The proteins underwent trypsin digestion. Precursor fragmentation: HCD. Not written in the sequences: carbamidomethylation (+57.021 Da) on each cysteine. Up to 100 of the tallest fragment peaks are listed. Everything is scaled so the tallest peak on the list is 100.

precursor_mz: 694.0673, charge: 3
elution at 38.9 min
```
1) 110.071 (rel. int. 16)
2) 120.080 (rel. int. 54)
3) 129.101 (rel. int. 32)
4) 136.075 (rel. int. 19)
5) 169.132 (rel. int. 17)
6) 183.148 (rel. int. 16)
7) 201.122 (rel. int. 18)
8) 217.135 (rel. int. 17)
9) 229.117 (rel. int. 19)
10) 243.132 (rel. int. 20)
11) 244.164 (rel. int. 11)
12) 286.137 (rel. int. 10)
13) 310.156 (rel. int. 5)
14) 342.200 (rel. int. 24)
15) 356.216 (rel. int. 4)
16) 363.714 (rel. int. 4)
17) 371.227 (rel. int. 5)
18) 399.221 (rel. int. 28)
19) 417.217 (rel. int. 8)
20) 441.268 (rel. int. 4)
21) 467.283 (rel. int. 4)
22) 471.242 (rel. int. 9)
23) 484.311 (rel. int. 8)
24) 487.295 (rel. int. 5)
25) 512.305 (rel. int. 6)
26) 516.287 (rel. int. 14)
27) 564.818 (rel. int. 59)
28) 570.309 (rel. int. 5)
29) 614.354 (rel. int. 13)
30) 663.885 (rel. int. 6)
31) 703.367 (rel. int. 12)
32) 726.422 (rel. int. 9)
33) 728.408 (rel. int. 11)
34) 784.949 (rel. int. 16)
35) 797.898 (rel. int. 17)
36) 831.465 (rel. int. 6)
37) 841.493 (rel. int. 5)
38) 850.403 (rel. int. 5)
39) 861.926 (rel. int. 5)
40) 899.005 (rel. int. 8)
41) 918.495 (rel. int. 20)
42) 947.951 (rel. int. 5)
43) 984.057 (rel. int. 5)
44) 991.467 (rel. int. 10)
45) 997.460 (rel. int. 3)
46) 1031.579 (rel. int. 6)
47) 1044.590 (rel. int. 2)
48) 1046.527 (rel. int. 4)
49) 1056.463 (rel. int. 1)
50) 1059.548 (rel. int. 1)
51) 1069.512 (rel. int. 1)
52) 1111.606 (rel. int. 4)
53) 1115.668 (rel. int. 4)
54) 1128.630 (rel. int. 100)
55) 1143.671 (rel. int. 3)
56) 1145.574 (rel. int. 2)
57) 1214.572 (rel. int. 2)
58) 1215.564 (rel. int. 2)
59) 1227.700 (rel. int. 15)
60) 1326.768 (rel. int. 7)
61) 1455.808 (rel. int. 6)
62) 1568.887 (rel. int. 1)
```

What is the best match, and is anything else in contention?
LGLDILEVVPISKSEALQR (99%)

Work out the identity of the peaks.
internal IS 201.122; internal LD 229.117; internal LE 243.132; internal GLD 286.137; internal LDI 342.200; internal ILE 356.216; a4 371.227; b4 399.221; internal LEVV 441.268; internal DILE 471.242; a5 484.311; y4 487.295; b5 512.305; y10^2 564.818; y11^2 614.354; y12^2 663.885; y6 703.367; y13^2 728.408; y14^2 784.949; y7 831.465; y15^2 841.493; y16^2 899.005; y8 918.495; y18^2 984.057; y9 1031.579; y10-17 1111.606; y10 1128.630; y11 1227.700; y12 1326.768; y13 1455.808; y14 1568.887

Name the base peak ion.
The annotation at m/z 1128.630 is y10, which stands for the last 10 residues (PISKSEALQR), charge 1+.

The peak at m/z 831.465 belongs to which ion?
The ion y7 gives the peak at m/z 831.465; it corresponds to the last 7 residues (KSEALQR), charge 1+.

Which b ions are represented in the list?
b4 and b5.

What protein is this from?
Probable ATP-dependent RNA helicase DHX40 (DHX40, Q8IX18), residues 375 to 393.